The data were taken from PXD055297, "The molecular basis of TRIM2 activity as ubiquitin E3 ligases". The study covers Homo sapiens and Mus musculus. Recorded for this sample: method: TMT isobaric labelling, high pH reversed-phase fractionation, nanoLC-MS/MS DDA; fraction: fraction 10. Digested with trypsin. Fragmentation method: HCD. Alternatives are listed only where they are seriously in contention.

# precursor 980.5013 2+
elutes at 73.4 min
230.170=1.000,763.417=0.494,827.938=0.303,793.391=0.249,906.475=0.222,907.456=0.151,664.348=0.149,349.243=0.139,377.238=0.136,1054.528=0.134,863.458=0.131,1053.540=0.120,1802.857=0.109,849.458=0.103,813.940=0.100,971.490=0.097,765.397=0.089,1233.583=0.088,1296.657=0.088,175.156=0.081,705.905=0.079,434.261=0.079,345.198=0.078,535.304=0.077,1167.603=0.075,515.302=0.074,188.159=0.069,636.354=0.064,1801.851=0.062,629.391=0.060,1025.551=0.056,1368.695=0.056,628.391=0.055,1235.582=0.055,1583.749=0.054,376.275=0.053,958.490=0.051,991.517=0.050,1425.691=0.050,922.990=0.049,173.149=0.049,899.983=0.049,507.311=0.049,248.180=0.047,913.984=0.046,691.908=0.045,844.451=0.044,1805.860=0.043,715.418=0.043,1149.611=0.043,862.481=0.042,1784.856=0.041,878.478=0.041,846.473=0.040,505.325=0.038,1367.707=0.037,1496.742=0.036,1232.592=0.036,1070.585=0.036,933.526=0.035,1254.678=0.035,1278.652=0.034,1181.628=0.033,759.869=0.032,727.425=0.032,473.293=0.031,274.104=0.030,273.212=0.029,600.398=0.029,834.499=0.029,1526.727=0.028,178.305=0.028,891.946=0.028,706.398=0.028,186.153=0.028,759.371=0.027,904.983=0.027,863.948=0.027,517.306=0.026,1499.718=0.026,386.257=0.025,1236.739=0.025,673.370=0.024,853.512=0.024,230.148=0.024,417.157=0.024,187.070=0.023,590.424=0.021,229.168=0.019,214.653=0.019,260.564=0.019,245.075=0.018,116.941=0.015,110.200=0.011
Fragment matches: tag ion 230.170, b9++ 763.417, b10++ 827.938, b5 793.391, b6 906.475, y6 907.456, b4 664.348, a1 349.243, b1 377.238, y7 1054.528, b11++ 863.458, b7 1053.540, parent-H2O++ 971.490, a5 765.397, y9 1296.657, b8++ 705.905, b2 434.261, b3 535.304, y8 1167.603, a4 636.354, a7 1025.551, y12 1583.749, y10 1425.691, a3 507.311, b12++ 913.984, a6 878.478, y9-H2O 1278.652, int. K(tmt)D 473.293, y11 1526.727, b12-H2O++ 904.983, int. K(tmt)DEA 673.370, y4-H2O 417.157, int. DE 245.075
Match: (tmt)-FGTEELFK(tmt)DEATD (very high, 99%)
Calculated mass: 1958.9879 Da | Precursor mass error: +0.1 ppm | Matched intensity: 63% | Cleavages seen: 12 of 12 | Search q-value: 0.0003 | Residues the ladder does not order: none